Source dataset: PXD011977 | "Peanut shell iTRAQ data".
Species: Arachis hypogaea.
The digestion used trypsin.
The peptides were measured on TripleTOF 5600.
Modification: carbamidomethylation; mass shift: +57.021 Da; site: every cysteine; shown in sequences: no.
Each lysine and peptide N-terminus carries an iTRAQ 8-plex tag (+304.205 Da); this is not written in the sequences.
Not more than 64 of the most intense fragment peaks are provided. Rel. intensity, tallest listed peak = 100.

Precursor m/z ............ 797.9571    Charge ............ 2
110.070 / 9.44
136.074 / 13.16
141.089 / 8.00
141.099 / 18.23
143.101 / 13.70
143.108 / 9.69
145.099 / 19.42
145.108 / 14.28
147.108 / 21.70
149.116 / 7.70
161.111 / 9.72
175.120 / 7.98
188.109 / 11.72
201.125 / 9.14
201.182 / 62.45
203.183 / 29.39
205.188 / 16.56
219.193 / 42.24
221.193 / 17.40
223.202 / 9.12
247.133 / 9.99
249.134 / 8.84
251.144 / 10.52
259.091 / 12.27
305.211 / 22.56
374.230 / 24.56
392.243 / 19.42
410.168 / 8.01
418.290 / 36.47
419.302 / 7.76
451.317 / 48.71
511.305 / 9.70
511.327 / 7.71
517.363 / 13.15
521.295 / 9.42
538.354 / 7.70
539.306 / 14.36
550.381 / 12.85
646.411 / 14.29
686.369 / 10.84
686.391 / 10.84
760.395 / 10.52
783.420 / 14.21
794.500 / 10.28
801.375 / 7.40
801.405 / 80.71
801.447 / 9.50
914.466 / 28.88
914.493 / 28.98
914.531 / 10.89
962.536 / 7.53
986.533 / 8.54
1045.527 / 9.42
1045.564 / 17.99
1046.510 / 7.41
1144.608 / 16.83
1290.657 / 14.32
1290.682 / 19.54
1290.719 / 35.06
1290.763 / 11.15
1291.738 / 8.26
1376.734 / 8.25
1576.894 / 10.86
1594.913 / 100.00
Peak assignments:
| m/z | ion |
|---|---|
| 451.317 | y1+ +K |
| 550.381 | y2+ +V |
| 794.500 | y4+ +LM |
| 392.243 | b1+ +S |
| 539.306 | b2+ +F |
| 686.391 | b3+ +F |
| 801.405 | b4+ +D |
| 914.493 | b5+ +L |
| 1045.527 | b6+ +M |
| 1144.608 | b7+ +V |
| 521.295 | b2-H2O+ |
| 511.327 | a2+ |
| 1594.913 | parent+ |
| 410.168 | int. FFD |
| 305.211 | cleaved tag |
Top hit: SFFDLMVK
Match confidence: confident
Other possibilities: none close
Mods: only the fixed ones | Mass error: -3.4 ppm | Intensity explained: 35% | Bonds covered: 7 of 7 | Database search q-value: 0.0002 | Residues whose order the peaks leave open: none